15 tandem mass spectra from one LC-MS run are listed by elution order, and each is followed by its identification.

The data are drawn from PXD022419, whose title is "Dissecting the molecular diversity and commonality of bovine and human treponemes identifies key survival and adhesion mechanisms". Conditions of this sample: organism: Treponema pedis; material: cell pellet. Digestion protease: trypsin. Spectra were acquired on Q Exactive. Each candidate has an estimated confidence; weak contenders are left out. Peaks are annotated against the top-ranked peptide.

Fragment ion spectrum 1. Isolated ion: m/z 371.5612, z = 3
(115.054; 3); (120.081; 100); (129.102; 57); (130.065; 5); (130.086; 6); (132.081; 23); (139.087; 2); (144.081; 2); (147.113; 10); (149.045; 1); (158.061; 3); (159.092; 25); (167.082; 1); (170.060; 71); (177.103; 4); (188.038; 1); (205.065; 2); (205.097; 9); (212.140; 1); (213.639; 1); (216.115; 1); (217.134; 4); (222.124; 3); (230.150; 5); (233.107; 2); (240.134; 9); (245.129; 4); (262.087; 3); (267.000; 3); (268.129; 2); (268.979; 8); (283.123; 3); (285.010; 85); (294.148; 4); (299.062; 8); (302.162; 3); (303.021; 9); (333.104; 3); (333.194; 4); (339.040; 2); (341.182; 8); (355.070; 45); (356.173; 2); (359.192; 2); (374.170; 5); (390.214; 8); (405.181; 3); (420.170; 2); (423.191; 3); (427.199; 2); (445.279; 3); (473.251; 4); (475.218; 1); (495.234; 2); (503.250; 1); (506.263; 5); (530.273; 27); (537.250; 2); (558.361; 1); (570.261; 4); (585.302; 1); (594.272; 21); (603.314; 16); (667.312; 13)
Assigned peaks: y1-H2O+ = 129.102, y1-NH3+ = 130.086, y1+ = 147.113, a2+ = 230.150, b2-H2O+ = 240.134, y4+ = 445.279, y5+ = 558.361
Proposed peptides:
1. KEPVTLGQLK: 0.90

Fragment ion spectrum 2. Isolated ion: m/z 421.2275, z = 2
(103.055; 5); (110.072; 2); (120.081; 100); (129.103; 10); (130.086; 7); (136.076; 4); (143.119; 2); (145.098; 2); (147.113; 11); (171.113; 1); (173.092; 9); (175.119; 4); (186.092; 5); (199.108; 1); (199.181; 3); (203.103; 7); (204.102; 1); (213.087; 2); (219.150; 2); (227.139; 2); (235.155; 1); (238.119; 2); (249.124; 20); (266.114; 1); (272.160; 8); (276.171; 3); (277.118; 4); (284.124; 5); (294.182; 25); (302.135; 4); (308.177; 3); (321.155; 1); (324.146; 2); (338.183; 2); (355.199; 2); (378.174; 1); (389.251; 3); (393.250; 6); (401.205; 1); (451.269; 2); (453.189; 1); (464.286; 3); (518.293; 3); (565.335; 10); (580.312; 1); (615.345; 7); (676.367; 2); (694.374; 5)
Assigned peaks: imm. F = 120.081, y1-H2O+ = 129.103, y1-NH3+ = 130.086, internal AV-CO = 143.119, internal TA-CO = 145.098, y1+ = 147.113, internal AV = 171.113, internal TA = 173.092, a2+ = 249.124, internal TAV = 272.160, y2-H2O+ = 276.171, b2+ = 277.118, internal ETA-H2O = 284.124, y2+ = 294.182, internal ETA = 302.135, y3+ = 393.250, internal ETAV = 401.205, y4+ = 464.286, y5+ = 565.335, y6-H2O+ = 676.367, y6+ = 694.374
Proposed peptides:
1. FETAVFK: 0.99

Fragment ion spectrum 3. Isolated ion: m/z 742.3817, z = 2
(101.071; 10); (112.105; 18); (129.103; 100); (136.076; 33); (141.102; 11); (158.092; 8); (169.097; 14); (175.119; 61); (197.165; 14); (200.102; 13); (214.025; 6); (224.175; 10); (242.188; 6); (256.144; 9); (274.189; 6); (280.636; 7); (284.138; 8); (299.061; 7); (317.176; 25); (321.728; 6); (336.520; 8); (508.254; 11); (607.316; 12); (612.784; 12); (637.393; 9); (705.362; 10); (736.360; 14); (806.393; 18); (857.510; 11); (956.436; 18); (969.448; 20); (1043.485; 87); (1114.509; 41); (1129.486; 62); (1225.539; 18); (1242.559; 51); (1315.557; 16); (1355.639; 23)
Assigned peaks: imm. Q = 101.071, imm. Y = 136.076, y1-NH3+ = 158.092, y1+ = 175.119, internal QA = 200.102, b2-H2O+ = 224.175, b2+ = 242.188, y4+ = 508.254, y5+ = 607.316, y11-H2O++ = 612.784, y6+ = 736.360, y8+ = 956.436, y9+ = 1043.485, y10+ = 1114.509, y11-NH3+ = 1225.539, y11+ = 1242.559, y12+ = 1355.639
Proposed peptides:
1. KLQASGYEVAFDR: 0.99

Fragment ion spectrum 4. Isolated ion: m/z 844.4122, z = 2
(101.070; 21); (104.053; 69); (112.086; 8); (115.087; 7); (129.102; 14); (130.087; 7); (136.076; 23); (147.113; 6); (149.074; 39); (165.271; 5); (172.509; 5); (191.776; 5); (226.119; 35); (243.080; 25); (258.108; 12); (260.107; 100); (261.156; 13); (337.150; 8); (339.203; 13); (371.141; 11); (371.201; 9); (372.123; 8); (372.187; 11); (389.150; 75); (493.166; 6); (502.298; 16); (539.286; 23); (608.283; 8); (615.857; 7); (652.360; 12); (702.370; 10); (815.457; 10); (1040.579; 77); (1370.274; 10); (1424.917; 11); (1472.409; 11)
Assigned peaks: imm. Q = 101.070, imm. M = 104.053, y1-H2O+ = 129.102, y1-NH3+ = 130.087, y1+ = 147.113, internal QP = 226.119, b2-NH3+ = 243.080, internal QE = 258.108, b2+ = 260.107, y2+ = 261.156, internal PQI = 339.203, b3-H2O+ = 371.141, y3-H2O+ = 371.201, b3-NH3+ = 372.123, y3-NH3+ = 372.187, b3+ = 389.150, y4+ = 502.298, internal PQIAE = 539.286, y6+ = 702.370, y7+ = 815.457, y9+ = 1040.579
Proposed peptides:
1. MQEMQPQIAEIQNK: 0.99

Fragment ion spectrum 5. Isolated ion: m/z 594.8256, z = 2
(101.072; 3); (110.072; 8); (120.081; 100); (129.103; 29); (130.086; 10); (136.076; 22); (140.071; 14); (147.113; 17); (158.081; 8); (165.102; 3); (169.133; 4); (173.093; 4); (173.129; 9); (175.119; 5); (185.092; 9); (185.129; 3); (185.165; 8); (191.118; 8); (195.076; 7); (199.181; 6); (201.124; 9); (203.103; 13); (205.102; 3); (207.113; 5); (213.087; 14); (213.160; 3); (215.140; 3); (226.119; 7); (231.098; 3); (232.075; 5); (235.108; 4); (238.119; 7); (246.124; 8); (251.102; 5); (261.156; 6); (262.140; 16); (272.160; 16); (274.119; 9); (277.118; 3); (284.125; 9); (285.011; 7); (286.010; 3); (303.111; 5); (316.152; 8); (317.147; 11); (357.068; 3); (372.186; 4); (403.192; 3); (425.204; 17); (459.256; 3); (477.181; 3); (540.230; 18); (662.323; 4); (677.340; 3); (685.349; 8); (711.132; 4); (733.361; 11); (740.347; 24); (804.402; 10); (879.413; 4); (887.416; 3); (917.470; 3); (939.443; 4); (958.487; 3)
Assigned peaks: imm. Q = 101.072, y1-H2O+ = 129.103, y1-NH3+ = 130.086, y1+ = 147.113, y2+ = 261.156, b3+ = 272.160, y3-NH3+ = 372.186, y8++ = 459.256, y5+ = 662.323, y6+ = 733.361, y7+ = 804.402, y8+ = 917.470
Proposed peptides:
1. TGLLAAC[+57.0215]LQNK: 0.90
Further peaks fit a co-eluting peptide: ETAFSIDYDK, charge 2, m/z 594.78; its peaks: b2+ = 231.098, y2+ = 262.140, y3+ = 425.204, y4+ = 540.230, y6+ = 740.347, y7+ = 887.416

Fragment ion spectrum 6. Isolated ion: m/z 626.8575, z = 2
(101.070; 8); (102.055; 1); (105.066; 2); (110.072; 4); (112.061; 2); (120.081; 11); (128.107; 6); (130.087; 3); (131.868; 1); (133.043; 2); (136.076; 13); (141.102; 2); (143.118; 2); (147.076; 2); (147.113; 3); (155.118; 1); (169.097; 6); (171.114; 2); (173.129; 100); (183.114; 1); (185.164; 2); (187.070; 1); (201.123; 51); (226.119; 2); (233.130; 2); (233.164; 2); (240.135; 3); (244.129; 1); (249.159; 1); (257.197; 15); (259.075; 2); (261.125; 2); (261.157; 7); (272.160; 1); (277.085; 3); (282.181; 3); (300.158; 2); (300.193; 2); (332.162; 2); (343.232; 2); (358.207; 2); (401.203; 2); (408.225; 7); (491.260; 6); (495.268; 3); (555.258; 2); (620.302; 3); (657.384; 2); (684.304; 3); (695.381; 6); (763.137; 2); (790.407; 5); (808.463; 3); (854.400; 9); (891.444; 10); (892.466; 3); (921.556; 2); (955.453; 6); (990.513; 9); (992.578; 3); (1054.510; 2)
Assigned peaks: imm. H = 110.072, y1-NH3+ = 130.087, imm. Y = 136.076, y1+ = 147.113, a2+ = 233.130, b2+ = 261.125, b3+ = 332.162, y4+ = 358.207, y5+ = 495.268, y7+ = 695.381, y8+ = 808.463, y9+ = 921.556, y10+ = 992.578
Proposed peptides:
1. YPAILSIHGGPK: 0.90
Further peaks fit a co-eluting peptide: TVVTGIEM[+15.9949]FNK, charge 2, m/z 627.83; its peaks: b2+ = 201.123, y2+ = 261.157, b3+ = 300.193, y3+ = 408.225, y4+ = 555.258, y5+ = 684.304, y7+ = 854.400, y8+ = 955.453

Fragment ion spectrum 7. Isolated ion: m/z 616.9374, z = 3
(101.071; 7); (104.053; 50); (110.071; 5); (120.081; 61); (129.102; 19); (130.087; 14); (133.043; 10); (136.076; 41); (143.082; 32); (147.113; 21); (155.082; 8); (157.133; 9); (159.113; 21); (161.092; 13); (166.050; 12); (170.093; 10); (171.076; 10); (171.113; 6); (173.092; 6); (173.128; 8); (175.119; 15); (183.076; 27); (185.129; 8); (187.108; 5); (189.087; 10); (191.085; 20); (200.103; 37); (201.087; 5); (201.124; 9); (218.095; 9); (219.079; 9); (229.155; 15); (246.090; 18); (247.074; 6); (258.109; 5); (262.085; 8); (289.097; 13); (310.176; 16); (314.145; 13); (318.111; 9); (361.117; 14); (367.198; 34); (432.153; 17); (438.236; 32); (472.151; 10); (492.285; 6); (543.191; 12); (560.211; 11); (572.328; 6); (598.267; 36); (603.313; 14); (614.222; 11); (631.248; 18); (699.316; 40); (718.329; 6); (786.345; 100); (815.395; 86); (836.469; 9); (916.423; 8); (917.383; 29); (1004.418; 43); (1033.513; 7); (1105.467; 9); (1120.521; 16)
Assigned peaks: imm. Q = 101.071, imm. M = 104.053, y1-H2O+ = 129.102, y1-NH3+ = 130.087, imm. C(cam) = 133.043, imm. Y = 136.076, y1+ = 147.113, internal AL-CO = 157.133, internal TS-CO = 161.092, internal TS-H2O = 171.076, b2-NH3+ = 183.076, internal AL = 185.129, internal TS = 189.087, internal SM-CO = 191.085, b2+ = 200.103, internal NM-CO = 218.095, internal SM = 219.079, internal NM = 246.090, internal MD = 247.074, internal TC[+57.0215] = 262.085, internal C[+57.0215]AG = 289.097, y2+ = 310.176, b3+ = 314.145, internal MDA = 318.111, internal NMD = 361.117, y3+ = 367.198, internal NMDA = 432.153, y4+ = 438.236, b5-NH3+ = 543.191, b5+ = 560.211, y5+ = 598.267, b6-NH3+ = 614.222, b6+ = 631.248, y6+ = 699.316, y7+ = 786.345, y8+ = 917.383, y9+ = 1004.418, y10+ = 1105.467
Proposed peptides:
1. AQNMDALTSMSTC[+57.0215]AGYK: 0.99

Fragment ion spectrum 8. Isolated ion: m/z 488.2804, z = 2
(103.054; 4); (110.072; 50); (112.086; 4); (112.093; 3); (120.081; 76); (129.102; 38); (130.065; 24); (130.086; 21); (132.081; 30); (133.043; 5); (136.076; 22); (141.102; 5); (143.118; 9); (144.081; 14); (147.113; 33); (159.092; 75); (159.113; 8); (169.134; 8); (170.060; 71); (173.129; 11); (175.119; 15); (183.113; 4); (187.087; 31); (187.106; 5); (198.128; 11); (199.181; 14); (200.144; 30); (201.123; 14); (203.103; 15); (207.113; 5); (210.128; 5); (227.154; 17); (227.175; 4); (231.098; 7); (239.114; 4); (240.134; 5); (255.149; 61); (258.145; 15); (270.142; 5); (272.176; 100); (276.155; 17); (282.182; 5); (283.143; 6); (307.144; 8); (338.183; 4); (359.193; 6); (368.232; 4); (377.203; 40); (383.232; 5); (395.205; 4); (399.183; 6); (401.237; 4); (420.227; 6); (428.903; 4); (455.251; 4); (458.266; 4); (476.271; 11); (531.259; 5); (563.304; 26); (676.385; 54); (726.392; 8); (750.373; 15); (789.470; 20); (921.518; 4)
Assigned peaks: y1-H2O+ = 129.102, y1-NH3+ = 130.086, y1+ = 147.113, imm. W = 159.092, y2-H2O+ = 258.145, a2+ = 272.176, y2+ = 276.155, y3-H2O+ = 359.193, y3+ = 377.203, internal LSVT = 401.237, y4+ = 476.271, y5+ = 563.304, y6+ = 676.385, y7+ = 789.470
Proposed peptides:
1. WILSVTEK: 0.99

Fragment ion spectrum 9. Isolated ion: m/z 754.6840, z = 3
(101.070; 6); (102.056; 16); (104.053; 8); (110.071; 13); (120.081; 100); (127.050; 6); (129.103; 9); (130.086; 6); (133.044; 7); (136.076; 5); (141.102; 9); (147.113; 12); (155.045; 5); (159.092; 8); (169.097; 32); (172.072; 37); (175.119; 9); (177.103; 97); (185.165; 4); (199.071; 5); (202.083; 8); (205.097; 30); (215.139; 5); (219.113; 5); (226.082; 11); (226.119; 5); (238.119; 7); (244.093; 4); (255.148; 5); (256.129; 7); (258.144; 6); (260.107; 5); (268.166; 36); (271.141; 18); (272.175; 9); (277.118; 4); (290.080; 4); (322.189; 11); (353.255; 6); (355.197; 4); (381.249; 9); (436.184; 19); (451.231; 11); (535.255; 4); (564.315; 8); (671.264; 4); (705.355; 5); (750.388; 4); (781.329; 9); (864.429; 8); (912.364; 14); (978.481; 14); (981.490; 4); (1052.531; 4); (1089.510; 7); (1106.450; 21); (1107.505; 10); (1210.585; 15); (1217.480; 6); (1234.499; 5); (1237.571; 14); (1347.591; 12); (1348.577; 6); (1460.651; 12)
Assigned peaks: imm. Q = 101.070, imm. E = 102.056, imm. M = 104.053, imm. H = 110.071, imm. F = 120.081, y1-H2O+ = 129.103, y1-NH3+ = 130.086, imm. C(cam) = 133.044, internal PA-CO = 141.102, y1+ = 147.113, internal PA = 169.097, a2+ = 177.103, internal NS = 202.083, b2+ = 205.097, internal EN-H2O = 226.082, internal SPA-H2O = 238.119, internal EN = 244.093, internal SPA = 256.129, y2-H2O+ = 258.144, internal VC[+57.0215] = 260.107, internal PAV = 268.166, internal FE = 277.118, internal C[+57.0215]E = 290.080, internal SPAV = 355.197, internal PAVI = 381.249, y3+ = 436.184, y4+ = 535.255, y6+ = 781.329, y15++ = 864.429, y7+ = 912.364, y9+ = 1106.450, y10-NH3+ = 1217.480, y10+ = 1234.499, y11+ = 1347.591, y12+ = 1460.651
Proposed peptides:
1. GFENSPAVILQGHMDMVC[+57.0215]EK: 0.99
Further peaks fit a co-eluting peptide: GNVMQNNWIEFR, charge 2, m/z 754.36; its peaks: b2+ = 172.072, y1+ = 175.119, b3+ = 271.141, y2+ = 322.189, y3+ = 451.231, y4+ = 564.315, y7+ = 978.481

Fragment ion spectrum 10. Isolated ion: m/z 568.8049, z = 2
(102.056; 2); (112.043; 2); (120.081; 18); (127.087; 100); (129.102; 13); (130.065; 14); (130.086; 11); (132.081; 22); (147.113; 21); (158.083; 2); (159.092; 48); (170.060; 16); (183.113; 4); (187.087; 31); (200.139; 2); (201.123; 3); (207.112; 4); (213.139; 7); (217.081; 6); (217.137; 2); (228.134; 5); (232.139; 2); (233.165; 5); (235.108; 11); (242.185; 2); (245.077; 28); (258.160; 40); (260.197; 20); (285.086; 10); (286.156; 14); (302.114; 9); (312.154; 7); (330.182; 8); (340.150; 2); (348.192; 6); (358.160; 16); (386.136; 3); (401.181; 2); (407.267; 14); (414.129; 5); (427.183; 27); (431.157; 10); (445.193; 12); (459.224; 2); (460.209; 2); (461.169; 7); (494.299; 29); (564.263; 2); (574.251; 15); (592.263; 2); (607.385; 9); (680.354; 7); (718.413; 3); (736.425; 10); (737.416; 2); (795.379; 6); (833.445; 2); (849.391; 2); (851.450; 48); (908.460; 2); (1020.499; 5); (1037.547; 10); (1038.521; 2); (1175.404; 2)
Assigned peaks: imm. E = 102.056, imm. F = 120.081, y1-H2O+ = 129.102, y1-NH3+ = 130.086, y1+ = 147.113, imm. W = 159.092, internal IS-H2O = 183.113, internal IS = 201.123, internal SF-CO = 207.112, internal DE-CO = 217.081, internal SF = 235.108, y2-H2O+ = 242.185, internal DE = 245.077, a2+ = 258.160, y2+ = 260.197, b2+ = 286.156, internal WD = 302.114, internal ISF-H2O = 330.182, internal DEI-H2O = 340.150, internal ISF = 348.192, internal DEI = 358.160, b3+ = 401.181, y3+ = 407.267, internal WDE = 431.157, internal DEIS = 445.193, y4+ = 494.299, y5+ = 607.385, y6-H2O+ = 718.413, y6+ = 736.425, y7-H2O+ = 833.445, y7+ = 851.450, y8-NH3+ = 1020.499
Proposed peptides:
1. VWDEISFIK: 0.99

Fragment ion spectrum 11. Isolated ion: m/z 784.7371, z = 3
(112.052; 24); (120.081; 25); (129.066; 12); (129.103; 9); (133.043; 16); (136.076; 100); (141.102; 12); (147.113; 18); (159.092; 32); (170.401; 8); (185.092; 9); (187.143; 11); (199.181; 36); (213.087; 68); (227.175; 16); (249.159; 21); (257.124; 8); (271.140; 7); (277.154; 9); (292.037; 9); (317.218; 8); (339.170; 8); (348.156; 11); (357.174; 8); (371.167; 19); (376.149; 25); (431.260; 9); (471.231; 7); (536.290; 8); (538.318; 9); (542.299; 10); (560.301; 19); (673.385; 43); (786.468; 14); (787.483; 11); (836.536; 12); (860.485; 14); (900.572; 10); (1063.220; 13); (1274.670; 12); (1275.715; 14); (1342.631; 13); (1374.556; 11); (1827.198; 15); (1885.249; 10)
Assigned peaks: y1-H2O+ = 129.103, imm. C(cam) = 133.043, imm. Y = 136.076, y1+ = 147.113, a2+ = 249.159, internal AGQ = 257.124, b2+ = 277.154, y3+ = 317.218, internal LEN = 357.174, internal NAGQ = 371.167, internal PDY = 376.149, y4+ = 431.260, y5+ = 560.301, y6+ = 673.385, y7+ = 786.468
Proposed peptides:
1. YLNAGQTC[+57.0215]VAPDYLLLENAVK: 0.90

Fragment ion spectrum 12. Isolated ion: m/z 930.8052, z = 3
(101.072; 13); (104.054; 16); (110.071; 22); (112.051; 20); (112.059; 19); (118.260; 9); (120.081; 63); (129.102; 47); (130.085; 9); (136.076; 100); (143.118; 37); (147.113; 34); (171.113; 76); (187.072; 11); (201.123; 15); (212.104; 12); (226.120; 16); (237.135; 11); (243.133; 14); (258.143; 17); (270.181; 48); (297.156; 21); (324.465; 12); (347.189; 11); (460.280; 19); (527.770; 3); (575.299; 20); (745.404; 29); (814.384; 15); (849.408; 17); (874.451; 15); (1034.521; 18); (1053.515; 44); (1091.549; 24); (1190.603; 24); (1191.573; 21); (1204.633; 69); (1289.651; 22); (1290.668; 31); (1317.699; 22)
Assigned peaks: imm. Q = 101.072, imm. M = 104.054, imm. F = 120.081, y1-H2O+ = 129.102, y1-NH3+ = 130.085, a2+ = 143.118, y1+ = 147.113, b2+ = 171.113, internal EG = 187.072, internal TV = 201.123, y2-H2O+ = 258.143, b3+ = 270.181, internal PAQ = 297.156, y3+ = 347.189, y4+ = 460.280, y5+ = 575.299, y7+ = 745.404, y8+ = 874.451, y12+ = 1190.603, y13+ = 1289.651
Proposed peptides:
1. GIVFAANMNSPAQTVVSGTAEGLDIAEK: 0.90

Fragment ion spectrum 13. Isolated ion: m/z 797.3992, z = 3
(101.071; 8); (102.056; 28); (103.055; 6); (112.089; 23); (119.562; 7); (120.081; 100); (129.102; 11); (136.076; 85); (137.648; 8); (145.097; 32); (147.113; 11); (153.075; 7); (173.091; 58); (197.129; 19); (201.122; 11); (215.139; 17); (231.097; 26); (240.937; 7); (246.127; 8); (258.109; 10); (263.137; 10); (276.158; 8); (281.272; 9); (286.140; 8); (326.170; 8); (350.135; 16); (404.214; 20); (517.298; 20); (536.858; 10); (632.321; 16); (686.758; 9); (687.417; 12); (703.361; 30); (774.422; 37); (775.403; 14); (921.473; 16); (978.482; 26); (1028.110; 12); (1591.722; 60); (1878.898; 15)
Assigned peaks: imm. E = 102.056, imm. F = 120.081, y1-H2O+ = 129.102, imm. Y = 136.076, a2+ = 145.097, y1+ = 147.113, b2+ = 173.091, internal LT-H2O = 197.129, internal LT = 215.139, internal TE = 231.097, internal EAG = 258.109, internal YV = 263.137, y2+ = 276.158, internal DLG = 286.140, internal YGE = 350.135, y4+ = 404.214, y5+ = 517.298, y6+ = 632.321, y7+ = 703.361, y9+ = 921.473, y10+ = 978.482
Proposed peptides:
1. TALTYGEYVITEAGFAADLGAEK: 0.90

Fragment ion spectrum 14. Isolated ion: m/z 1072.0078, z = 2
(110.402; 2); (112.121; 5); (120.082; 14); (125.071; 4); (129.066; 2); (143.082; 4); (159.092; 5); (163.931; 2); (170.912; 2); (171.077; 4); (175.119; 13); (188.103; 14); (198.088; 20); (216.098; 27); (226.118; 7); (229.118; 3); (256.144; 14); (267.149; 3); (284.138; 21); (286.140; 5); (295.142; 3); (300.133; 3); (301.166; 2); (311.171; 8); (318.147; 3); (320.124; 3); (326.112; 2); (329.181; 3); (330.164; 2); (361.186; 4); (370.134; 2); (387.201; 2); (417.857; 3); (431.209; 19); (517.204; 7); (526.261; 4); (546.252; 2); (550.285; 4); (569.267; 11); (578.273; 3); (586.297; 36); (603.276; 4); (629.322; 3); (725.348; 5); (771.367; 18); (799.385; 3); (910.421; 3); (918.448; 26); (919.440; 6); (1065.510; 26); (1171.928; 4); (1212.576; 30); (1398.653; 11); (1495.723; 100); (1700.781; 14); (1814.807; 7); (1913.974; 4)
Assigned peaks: imm. F = 120.082, imm. W = 159.092, y1+ = 175.119, a2+ = 188.103, b2-H2O+ = 198.088, b2+ = 216.098, internal QP = 226.118, internal ID = 229.118, internal PW-CO = 256.144, internal FF-CO = 267.149, internal PW = 284.138, internal IDG = 286.140, internal FF = 295.142, b3-H2O+ = 311.171, internal DGF = 320.124, b3+ = 329.181, internal TID = 330.164, y3+ = 361.186, internal FPW = 431.209, y5-NH3+ = 569.267, internal FPWF = 578.273, y5+ = 586.297, internal PWFFF = 725.348, y7+ = 771.367, y8+ = 918.448, y9+ = 1065.510, y10+ = 1212.576, y11+ = 1398.653, y12+ = 1495.723, y15+ = 1814.807
Proposed peptides:
1. NTIDGFPWFFFGQPQGER: 0.99

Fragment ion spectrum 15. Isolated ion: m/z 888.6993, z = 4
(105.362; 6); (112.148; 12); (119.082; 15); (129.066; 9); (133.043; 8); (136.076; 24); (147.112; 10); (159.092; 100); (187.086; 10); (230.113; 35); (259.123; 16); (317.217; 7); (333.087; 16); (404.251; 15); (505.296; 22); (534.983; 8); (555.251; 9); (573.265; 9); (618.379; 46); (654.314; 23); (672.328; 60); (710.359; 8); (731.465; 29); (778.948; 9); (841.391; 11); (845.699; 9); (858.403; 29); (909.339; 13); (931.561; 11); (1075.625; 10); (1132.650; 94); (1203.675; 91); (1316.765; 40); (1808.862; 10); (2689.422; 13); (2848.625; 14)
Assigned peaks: internal AG = 129.066, imm. C(cam) = 133.043, imm. Y = 136.076, y1+ = 147.112, imm. W = 159.092, b2+ = 230.113, y3+ = 317.217, internal GC[+57.0215]D = 333.087, y4+ = 404.251, y5+ = 505.296, b6-H2O+ = 555.251, b6+ = 573.265, y6+ = 618.379, b7-H2O+ = 654.314, b7+ = 672.328, y7+ = 731.465, b8-NH3+ = 841.391, b8+ = 858.403, y11+ = 1075.625, y12+ = 1132.650, y13+ = 1203.675, y14+ = 1316.765
Proposed peptides:
1. TQAGSQVWVAGC[+57.0215]DVDQYAEGIIAGGSSIILTSAVK: 0.90